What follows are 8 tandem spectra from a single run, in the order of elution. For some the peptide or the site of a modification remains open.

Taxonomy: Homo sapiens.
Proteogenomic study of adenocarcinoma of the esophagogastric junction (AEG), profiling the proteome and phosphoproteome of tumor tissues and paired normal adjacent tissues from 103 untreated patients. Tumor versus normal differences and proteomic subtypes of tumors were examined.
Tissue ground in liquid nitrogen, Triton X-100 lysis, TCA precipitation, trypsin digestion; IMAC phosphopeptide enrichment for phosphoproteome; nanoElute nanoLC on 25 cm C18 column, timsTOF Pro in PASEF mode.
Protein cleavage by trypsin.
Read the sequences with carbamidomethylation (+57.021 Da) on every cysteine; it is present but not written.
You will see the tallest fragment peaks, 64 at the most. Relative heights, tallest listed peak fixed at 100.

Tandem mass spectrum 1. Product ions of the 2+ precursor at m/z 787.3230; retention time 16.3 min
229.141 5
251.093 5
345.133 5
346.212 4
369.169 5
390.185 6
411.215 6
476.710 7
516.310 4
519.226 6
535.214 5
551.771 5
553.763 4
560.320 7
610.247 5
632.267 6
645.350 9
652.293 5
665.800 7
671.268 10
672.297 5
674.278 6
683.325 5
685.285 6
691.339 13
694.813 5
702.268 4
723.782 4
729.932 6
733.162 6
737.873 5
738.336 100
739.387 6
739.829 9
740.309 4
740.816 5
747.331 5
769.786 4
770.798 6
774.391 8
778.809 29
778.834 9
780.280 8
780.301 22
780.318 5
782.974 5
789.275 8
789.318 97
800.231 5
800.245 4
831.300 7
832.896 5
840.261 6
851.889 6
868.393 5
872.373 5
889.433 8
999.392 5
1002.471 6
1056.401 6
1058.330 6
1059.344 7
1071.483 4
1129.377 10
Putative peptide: KMEES[Phospho]DEEAVQAK
Conf.: 99%
Mass error: -4.1 ppm
Bonds covered: 7 of 12
Ions assigned: 346.212 y3, 516.310 y5, 645.350 y6, 674.278 y12-H3PO4++, 702.268 b6-H3PO4, 738.336 parent-H3PO4++, 774.391 y7, 778.809 parent-NH3++, 800.245 b6, 831.300 b7-H3PO4, 889.433 y8, 1056.401 y9, 1058.330 b8, 1129.377 b9

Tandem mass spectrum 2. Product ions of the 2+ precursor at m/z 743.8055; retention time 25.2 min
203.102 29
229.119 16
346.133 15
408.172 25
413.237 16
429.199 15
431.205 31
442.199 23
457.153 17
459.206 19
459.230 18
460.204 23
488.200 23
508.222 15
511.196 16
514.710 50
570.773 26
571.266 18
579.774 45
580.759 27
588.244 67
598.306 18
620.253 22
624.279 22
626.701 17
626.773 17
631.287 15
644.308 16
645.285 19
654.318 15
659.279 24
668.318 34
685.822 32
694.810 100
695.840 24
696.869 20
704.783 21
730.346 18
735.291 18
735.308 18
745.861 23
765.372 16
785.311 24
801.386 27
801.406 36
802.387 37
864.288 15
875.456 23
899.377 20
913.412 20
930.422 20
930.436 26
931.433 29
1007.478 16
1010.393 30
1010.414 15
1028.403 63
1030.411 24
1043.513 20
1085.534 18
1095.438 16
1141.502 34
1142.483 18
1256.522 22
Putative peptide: TEDLEATS[Phospho]EHFK
Conf.: 85%
Other contenders: TEDLEAT[Phospho]SEHFK (confidence 15%)
Positional isomers that this scan does not fully resolve.
Mass error: -4.0 ppm
Bonds covered: 5 of 11
Ions assigned (best match): 203.102 a2, 229.119 int(DL), 429.199 int(DLEA), 459.206 b4, 514.710 y8++, 579.774 y10-H3PO4++, 588.244 b5, 620.253 y10-NH3++, 644.308 y11-H3PO4++, 659.279 b6, 694.810 parent-H3PO4++, 730.346 y6-H3PO4, 735.291 parent-NH3++, 801.386 y7-H3PO4, 899.377 y7, 930.436 y8-H3PO4, 931.433 y8-H3PO4 M+1, 1010.393 y8-H2O, 1028.403 y8, 1043.513 y9-H3PO4, 1095.438 b10-H3PO4, 1141.502 y9, 1256.522 y10

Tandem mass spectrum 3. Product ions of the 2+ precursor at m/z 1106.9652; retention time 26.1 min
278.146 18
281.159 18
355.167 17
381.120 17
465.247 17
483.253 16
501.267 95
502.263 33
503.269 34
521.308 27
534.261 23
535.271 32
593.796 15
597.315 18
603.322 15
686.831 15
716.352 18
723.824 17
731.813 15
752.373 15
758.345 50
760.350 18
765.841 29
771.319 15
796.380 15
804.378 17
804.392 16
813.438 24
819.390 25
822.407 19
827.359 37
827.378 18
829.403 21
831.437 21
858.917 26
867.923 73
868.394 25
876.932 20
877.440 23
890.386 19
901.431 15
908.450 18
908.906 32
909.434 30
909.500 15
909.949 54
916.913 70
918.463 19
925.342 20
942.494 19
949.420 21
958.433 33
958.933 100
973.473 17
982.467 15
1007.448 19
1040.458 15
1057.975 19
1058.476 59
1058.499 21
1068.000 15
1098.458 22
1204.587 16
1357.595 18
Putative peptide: AQT[Phospho]PPGPSLSGSKS[Phospho]PCPQEK
Conf.: 65%
Other contenders: AQT[Phospho]PPGPSLSGS[Phospho]KSPCPQEK (confidence 15%); another sequence or form (confidence 20%)
Positional isomers that this scan does not fully resolve.
Ions assigned (best match): 381.120 b3, 483.253 y4-H2O, 501.267 y4, 534.261 b6-H3PO4, 758.345 y6, 819.390 y16-H3PO4++, 827.378 y7-H3PO4, 831.437 b9-H3PO4, 867.923 y17-H3PO4++, 868.394 y16++, 916.913 y17++, 918.463 b10-H3PO4, 925.342 y7, 958.433 y18-H3PO4++, 1057.975 parent-H3PO4++, 1098.458 parent-NH3++, 1357.595 b14-H3PO4

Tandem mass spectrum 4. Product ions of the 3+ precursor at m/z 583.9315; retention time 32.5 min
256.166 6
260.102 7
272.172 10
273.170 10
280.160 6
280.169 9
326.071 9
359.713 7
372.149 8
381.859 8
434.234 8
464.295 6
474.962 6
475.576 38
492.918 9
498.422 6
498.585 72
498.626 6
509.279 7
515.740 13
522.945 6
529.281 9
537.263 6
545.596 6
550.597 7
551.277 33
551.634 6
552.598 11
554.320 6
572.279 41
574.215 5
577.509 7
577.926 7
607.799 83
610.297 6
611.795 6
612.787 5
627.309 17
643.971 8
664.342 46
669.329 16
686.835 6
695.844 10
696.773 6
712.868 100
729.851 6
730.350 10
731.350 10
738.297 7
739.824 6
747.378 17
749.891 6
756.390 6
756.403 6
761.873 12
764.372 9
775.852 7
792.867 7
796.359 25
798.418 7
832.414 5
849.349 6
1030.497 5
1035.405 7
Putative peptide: SAS[Phospho]PLALCSRPEEPR
Conf.: 98%
Mass error: -10.9 ppm
Bonds covered: 8 of 14
Ions assigned: 272.172 y2, 326.071 b3, 509.279 b6-H3PO4, 515.740 y8++, 551.277 parent-H3PO4+++, 572.279 y9++, 577.926 parent-H2O+++, 607.799 y10++, 627.309 y5, 664.342 y11++, 712.868 y12++, 739.824 b13++, 747.378 y13-H3PO4++, 796.359 y13++

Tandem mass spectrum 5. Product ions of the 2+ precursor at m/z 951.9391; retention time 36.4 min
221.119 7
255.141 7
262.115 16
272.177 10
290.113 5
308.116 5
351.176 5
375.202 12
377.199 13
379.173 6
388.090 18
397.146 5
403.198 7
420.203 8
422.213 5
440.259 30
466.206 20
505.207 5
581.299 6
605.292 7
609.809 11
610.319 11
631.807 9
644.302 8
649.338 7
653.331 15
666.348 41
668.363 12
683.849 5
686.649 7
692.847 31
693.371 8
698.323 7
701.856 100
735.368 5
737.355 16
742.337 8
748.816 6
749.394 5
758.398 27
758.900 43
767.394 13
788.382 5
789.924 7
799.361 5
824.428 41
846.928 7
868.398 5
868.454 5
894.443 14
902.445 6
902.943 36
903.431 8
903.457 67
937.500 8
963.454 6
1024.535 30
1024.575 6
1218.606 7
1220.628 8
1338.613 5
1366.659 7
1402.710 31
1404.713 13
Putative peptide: S[Phospho]GYIPSGHSLGTPEPAPR
Conf.: 99%
Mass error: -1.9 ppm
Bonds covered: 12 of 17
Ions assigned: 255.141 y2-NH3, 290.113 b3-H3PO4, 379.173 int(PSGH), 388.090 b3, 403.198 b4-H3PO4, 440.259 y4, 466.206 int(PSGHS), 581.299 y11++, 609.809 y12++, 644.302 b7-H3PO4, 649.338 y6-NH3, 653.331 y13++, 666.348 y6, 692.847 y14-H2O++, 701.856 y14++, 749.394 y7-H2O, 758.398 y15++, 758.900 y15++ M+1, 767.394 y7, 824.428 y8, 868.398 b9-H3PO4, 868.454 y17++, 902.943 parent-H3PO4++, 937.500 y9, 1024.535 y10, 1218.606 y12, 1402.710 y14

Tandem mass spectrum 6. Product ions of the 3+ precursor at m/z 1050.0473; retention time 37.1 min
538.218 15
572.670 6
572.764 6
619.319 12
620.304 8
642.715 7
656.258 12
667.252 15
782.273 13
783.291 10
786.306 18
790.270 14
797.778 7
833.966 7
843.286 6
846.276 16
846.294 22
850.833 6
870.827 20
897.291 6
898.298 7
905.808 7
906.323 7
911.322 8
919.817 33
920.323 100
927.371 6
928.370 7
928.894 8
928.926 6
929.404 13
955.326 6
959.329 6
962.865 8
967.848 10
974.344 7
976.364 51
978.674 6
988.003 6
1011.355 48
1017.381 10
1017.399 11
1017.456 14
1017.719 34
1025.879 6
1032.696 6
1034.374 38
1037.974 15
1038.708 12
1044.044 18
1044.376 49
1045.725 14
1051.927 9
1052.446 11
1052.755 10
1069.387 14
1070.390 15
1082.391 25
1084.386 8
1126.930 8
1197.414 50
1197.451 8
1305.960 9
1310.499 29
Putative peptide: S[Phospho]QLDDHPESDDEENFIDANDDEDM[Oxidation]EK
Conf.: 70%
Other contenders: SQLDDHPES[Phospho]DDEENFIDANDDEDM[Oxidation]EK (confidence 20%)
Positional isomers that this scan does not fully resolve.
Ions assigned (best match): 538.218 y4, 667.252 y5, 782.273 y6, 786.306 y13++, 846.294 b14++, 850.833 y14++, 870.827 b15-H3PO4++, 911.322 b15-NH3++, 919.817 b15++, 927.371 b16-H3PO4++, 967.848 b16-NH3++, 976.364 b16++, 1011.355 y8, 1017.399 parent-H3PO4+++, 1044.044 parent-H2O+++, 1044.376 parent-NH3+++, 1069.387 b18++, 1082.391 y9, 1197.414 y10, 1305.960 b22++, 1310.499 y11

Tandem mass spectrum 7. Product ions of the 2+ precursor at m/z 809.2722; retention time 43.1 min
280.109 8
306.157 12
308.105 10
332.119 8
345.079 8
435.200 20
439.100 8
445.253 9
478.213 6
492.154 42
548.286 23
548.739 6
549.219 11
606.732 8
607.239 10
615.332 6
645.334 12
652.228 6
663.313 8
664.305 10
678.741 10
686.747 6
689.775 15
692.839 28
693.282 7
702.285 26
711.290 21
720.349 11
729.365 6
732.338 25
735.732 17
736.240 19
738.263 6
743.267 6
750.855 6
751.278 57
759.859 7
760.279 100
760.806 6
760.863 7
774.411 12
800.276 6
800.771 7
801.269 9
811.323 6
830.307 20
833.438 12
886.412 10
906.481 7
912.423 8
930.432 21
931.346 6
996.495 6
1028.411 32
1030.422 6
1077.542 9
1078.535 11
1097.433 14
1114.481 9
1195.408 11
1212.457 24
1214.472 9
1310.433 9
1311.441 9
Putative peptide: FCDS[Phospho]PTS[Phospho]DLEMR
Conf.: 98%
Mass error: +0.6 ppm
Bonds covered: 10 of 11
Ions assigned: 280.109 a2, 306.157 y2, 308.105 b2, 435.200 y3, 492.154 b4-H3PO4, 548.286 y4, 549.219 y9-H3PO4++, 606.732 y10-H3PO4++, 607.239 y10-H3PO4++ M+1, 663.313 y5, 686.747 y11-H3PO4++, 732.338 y6-H3PO4, 735.732 y11++, 736.240 y11++ M+1, 760.279 parent-H3PO4++, 800.276 parent-H2O++, 800.771 parent-H2O++ M+1, 801.269 parent-H2O++ M+2, 830.307 y6, 930.432 y8-H3PO4, 931.346 y7, 1028.411 y8, 1097.433 y9-H3PO4, 1195.408 y9, 1212.457 y10-H3PO4, 1310.433 y10, 1311.441 y10 M+1

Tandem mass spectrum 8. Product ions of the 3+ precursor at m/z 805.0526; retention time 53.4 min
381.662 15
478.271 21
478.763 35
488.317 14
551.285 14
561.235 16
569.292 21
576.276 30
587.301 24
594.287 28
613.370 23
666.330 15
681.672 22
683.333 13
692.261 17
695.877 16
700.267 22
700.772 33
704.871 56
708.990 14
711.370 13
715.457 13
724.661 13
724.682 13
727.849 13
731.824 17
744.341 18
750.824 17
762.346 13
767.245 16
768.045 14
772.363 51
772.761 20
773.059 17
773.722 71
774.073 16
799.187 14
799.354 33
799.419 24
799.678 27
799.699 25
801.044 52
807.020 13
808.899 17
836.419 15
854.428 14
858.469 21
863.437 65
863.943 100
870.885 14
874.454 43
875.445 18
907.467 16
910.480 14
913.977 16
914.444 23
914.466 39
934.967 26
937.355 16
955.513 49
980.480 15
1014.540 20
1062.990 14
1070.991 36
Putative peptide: GESLSLPGPS[Phospho]PPPDGTEQVIISR
Conf.: 40%
Other contenders: GESLSLPGPSPPPDGT[Phospho]EQVIISR (confidence 10%); GESLS[Phospho]LPGPSPPPDGTEQVIISR (confidence 10%); another sequence or form (confidence 40%)
Positional isomers that this scan does not fully resolve.
Ions assigned (best match): 488.317 y4, 569.292 b6-H2O, 587.301 b6, 695.877 y13-H2O++, 704.871 y13++, 715.457 y6, 907.467 b10-H3PO4